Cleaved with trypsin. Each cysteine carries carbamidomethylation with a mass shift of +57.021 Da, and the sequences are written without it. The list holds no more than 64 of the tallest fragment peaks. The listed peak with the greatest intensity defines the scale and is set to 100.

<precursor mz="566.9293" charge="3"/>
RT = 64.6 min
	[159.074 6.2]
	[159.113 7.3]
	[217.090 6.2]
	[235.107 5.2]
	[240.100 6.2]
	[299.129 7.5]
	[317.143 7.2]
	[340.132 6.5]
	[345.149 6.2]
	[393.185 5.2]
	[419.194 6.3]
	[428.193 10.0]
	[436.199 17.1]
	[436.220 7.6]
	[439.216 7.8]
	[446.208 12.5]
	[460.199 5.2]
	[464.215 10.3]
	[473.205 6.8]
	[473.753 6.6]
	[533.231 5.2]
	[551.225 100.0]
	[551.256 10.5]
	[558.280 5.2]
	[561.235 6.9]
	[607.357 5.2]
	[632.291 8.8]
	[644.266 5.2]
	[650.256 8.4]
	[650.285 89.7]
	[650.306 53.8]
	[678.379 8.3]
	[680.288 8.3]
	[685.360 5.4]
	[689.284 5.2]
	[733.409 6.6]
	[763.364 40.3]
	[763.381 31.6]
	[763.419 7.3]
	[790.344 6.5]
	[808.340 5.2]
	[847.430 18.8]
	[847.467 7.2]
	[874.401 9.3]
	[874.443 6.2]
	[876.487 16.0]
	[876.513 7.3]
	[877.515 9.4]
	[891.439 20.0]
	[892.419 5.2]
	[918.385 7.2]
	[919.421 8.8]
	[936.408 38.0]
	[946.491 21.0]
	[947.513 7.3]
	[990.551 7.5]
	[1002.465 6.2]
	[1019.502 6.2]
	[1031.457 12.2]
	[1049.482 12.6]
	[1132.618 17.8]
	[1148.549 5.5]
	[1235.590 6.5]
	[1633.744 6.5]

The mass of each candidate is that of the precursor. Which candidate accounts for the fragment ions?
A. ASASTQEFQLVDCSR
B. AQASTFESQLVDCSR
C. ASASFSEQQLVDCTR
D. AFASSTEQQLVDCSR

C
Matched b and y fragment ions: 3 for A, 1 for B, 16 for C and 3 for D.

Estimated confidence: firm
Peak labels: b2+ = 159.07, internal SF = 235.11, b4-H2O+ = 299.13, b4+ = 317.14, y3+ = 436.20, a5+ = 436.22, b5-H2O+ = 446.21, b5+ = 464.22, b6-H2O+ = 533.23, y4+ = 551.23, b6+ = 551.26, y5-H2O+ = 632.29, y5+ = 650.29, b7+ = 680.29, y6+ = 763.38, b8-H2O+ = 790.34, b8+ = 808.34, y7-NH3+ = 874.40, y7+ = 891.44, b9-H2O+ = 918.39, b9+ = 936.41, y8-NH3+ = 1002.47, y8+ = 1019.50, b10+ = 1049.48, b11+ = 1148.55, y10+ = 1235.59